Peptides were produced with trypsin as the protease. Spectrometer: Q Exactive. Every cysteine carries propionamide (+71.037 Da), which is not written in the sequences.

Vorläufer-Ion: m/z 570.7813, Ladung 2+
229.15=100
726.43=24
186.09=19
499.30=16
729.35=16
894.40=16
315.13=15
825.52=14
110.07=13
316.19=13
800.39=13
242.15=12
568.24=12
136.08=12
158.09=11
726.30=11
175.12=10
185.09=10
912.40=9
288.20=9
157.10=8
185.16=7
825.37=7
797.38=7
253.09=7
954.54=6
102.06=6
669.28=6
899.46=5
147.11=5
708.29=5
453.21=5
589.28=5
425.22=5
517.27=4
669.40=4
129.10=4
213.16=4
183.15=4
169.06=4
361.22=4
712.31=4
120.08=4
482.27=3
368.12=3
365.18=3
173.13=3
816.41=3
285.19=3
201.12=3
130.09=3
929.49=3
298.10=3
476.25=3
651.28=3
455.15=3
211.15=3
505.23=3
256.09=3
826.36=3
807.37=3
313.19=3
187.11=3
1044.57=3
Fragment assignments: y(2)+ at 229.15, y(3)+ at 316.19, b(2)+ at 201.12, b(4)+ at 453.21, b(5)+ at 568.24, b(6)+ at 669.28, b(7)+ at 726.30, b(8)+ at 825.37, b(9)+ at 912.40, b(10)++ at 505.23, y(2)-H2O+ at 211.15, b(7)-H2O+ at 708.29, b(8)-H2O+ at 807.37, b(9)-H2O+ at 894.40, a(2)+ at 173.13, a(4)+ at 425.22, a(8)+ at 797.38, DHD internal at 368.12, SDHD internal at 455.15, imm(H) at 110.07
Candidates, best first:
* LSDHDTGVSPL | very strong, 99%
PTMs: none
Calculated mass: 1139.5459 Da
Explained intensity: 43%
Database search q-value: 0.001